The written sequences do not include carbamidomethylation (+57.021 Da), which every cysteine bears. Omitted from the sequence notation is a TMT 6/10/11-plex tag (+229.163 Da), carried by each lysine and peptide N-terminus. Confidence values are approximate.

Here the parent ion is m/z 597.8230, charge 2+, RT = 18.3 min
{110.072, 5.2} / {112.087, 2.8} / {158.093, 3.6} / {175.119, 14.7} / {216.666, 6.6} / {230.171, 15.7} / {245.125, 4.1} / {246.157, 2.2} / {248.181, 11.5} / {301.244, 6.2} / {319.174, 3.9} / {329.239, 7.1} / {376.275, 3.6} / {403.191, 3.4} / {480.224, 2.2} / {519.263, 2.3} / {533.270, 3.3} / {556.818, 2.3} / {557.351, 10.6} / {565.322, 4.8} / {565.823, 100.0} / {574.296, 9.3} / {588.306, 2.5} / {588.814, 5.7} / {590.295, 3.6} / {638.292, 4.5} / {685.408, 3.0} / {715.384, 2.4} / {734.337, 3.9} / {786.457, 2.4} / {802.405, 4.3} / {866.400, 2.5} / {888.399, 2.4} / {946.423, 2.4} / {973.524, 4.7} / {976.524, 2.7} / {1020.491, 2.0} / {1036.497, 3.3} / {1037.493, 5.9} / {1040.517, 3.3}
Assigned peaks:
* 112.087 = imm(R-NH3)
* 158.093 = y1-NH3
* 175.119 = y1
* 230.171 = tag ion
* 245.125 = y2-NH3
* 301.244 = a1
* 329.239 = b1
* 557.351 = b3
* 565.823 = p-CH4SO 2+
* 574.296 = y6-CH4SO
* 588.814 = p-H2O 2+
* 638.292 = y6
* 685.408 = b5
* 786.457 = b6
* 802.405 = y8-CH4SO
* 866.400 = y8
Peptide: VIDGATM(ox)SR
Confidence: near certain
Modifications: oxidation on M7
Theoretical neutral mass: 1193.6277 Da
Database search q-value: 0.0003
Protein's organism: Rattus norvegicus
Neutral mass: 1193.631 Da

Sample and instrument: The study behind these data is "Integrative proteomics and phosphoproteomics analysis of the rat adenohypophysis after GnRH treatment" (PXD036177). The origin of the sample is Rattus norvegicus. Digestion protease: trypsin. How were the spectra acquired? On Q Exactive HF, using HCD.